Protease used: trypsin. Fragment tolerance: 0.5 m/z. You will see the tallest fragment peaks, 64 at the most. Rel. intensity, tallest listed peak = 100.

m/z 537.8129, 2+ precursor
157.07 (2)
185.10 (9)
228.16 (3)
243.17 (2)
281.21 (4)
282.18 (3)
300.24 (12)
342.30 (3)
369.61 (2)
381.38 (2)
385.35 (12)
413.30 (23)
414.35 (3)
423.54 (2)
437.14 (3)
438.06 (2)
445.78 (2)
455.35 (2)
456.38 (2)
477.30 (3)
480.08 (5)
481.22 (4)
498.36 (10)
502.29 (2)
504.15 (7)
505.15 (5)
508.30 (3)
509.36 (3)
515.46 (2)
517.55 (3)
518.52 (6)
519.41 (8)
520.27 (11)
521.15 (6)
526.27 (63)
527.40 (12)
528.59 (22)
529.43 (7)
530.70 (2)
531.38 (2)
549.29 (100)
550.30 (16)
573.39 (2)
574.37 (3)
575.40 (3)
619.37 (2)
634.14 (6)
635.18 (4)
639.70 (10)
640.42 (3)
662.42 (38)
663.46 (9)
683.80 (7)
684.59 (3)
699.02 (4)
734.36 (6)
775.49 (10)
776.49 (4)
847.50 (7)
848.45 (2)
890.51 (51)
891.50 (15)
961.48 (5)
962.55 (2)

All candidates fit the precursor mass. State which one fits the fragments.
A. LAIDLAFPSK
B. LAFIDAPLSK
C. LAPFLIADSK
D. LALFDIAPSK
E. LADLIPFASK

Option E. In terms of matched b and y ions, the counts are 9 for A, 6 for B, 6 for C, 6 for D and 11 for E.

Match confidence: 99%
Peaks accounted for:
m/z 157.07: a2
m/z 185.10: b2
m/z 300.24: b3
m/z 385.35: a4
m/z 413.30: b4
m/z 414.35: b4+i
m/z 445.78: y8^2
m/z 498.36: a5
m/z 508.30: b5-18
m/z 526.27: b5
m/z 527.40: b5+i
m/z 528.59: p-18^2
m/z 531.38: y5-18
m/z 549.29: y5
m/z 550.30: y5+i
m/z 662.42: y6
m/z 663.46: y6+i
m/z 775.49: y7
m/z 776.49: y7+i
m/z 890.51: y8
m/z 891.50: y8+i
m/z 961.48: y9
m/z 962.55: y9+i